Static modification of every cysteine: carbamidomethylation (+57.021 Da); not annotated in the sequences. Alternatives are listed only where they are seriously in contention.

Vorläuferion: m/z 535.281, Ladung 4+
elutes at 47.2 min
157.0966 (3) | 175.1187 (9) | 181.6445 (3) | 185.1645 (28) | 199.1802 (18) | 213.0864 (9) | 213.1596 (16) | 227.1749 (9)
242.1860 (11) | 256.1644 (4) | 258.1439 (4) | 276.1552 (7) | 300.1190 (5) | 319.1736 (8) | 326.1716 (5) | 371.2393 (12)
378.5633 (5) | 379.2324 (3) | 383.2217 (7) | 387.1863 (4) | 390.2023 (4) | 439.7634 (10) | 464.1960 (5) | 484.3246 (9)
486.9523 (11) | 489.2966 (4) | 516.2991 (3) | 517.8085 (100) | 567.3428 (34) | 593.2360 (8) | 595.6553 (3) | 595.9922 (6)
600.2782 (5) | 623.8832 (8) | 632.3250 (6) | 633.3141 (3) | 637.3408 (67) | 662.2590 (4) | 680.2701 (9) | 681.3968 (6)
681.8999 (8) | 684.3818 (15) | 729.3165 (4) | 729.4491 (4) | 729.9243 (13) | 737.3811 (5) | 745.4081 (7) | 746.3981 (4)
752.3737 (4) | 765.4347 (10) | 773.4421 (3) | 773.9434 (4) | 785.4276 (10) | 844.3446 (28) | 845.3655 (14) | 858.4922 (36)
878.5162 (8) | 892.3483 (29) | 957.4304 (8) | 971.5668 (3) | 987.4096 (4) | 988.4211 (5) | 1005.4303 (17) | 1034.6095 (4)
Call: FGMQESPDLVGVLKPHIDR, very high, 99%
Theoretical neutral mass: 2137.0990 Da; Explained intensity: 65%; Protein match: Reticulon-like protein 2 (RTN2, Q12443); Location: 95-113
Assigned peaks: int. VG = 157.0966, y1 = 175.1187, int. LV-CO = 185.1645, int. PD = 213.0864, int. LV = 213.1596, int. LK = 242.1860, int. VGV = 256.1644, int. SPD = 300.1190, y5++ = 319.1736, int. PDL = 326.1716, y10+++ = 378.5633, y6++ = 383.2217, y7++ = 439.7634, b4 = 464.1960, y13+++ = 486.9523, y8++ = 489.2966, y9++ = 517.8085, y10++ = 567.3428, b5 = 593.2360, y11++ = 623.8832, y5 = 637.3408, b6-H2O = 662.2590, b6 = 680.2701, y12++ = 681.3968, y12++ M+1 = 681.8999, y13++ = 729.9243, y6 = 765.4347, y14++ = 773.4421, y14++ M+1 = 773.9434, y7 = 878.5162, b8 = 892.3483, b9 = 1005.4303, y9 = 1034.6095

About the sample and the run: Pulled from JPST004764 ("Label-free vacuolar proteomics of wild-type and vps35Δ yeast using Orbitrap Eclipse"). The sample was sourced from Saccharomyces cerevisiae. The study asks which proteins, especially retromer cargoes, accumulate in the vacuole when the retromer subunit Vps35 is missing. Vacuoles were isolated from wild-type and vps35 deletion budding yeast grown to stationary phase and compared by label-free proteomics. Vacuole isolation from stationary-phase cells; digestion with the Preomics iST kit; label-free DDA on an Orbitrap Eclipse with FAIMS (-45/-65 V); Proteome Discoverer search against UniProt yeast, 1% FDR. Recorded for this sample: strain: BY4741; material: isolated vacuoles; genotype: vps35 deletion; time: stationary phase. The proteins were cleaved with trypsin. Setup: Orbitrap Eclipse, HCD.